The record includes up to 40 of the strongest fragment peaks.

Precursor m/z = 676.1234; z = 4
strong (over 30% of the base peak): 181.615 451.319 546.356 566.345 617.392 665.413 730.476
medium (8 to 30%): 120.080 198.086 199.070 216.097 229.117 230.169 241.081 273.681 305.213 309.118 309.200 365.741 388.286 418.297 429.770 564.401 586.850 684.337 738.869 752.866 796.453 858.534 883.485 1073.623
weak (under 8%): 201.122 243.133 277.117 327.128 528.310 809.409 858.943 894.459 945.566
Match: (tmtpro)-LQALQSQVEFLEQSMVDK(tmtpro)
Est. probability: 0.99
Could also be: none
Mods: a TMTpro tag on the N-terminus and a TMTpro tag on K18
Elemental formula: C107[13C]14H199N25[15N]4O37S
Monoisotopic mass: 2700.4653 Da
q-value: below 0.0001
Neutral mass: 2700.464 Da
Residues the ladder does not order: V8-Q13
Peak assignments:
imm(F)	120.080
int(QS-H2O)	198.086
int(VE-CO)	201.122
int(QS)	216.097
int(VE)	229.117
int(LE)	243.133
int(EF)	277.117
cleaved tag	305.213
b1	418.297
y1	451.319
b2	546.356
y2	566.345
b3	617.392
y3	665.413
b4	730.476
y4	796.453
b5	858.534
y5	883.485
b6	945.566
b7	1073.623

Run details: Sample organism: Homo sapiens. Urea lysis, reduction/alkylation, LysC/trypsin digestion, TMT16 labelling, pooling, Fe-NTA phosphopeptide enrichment, StageTip desalting; hrMS2 on Orbitrap Eclipse (flow-through fractionated by basic reverse phase for RTS-SPS-MS3). The sample: strain: RPE1; material: cells; tmt mix: wild type and Cdh1 mutant, barasertib and untreated. enzyme=trypsin. Run on Orbitrap Eclipse, fragmented with HCD.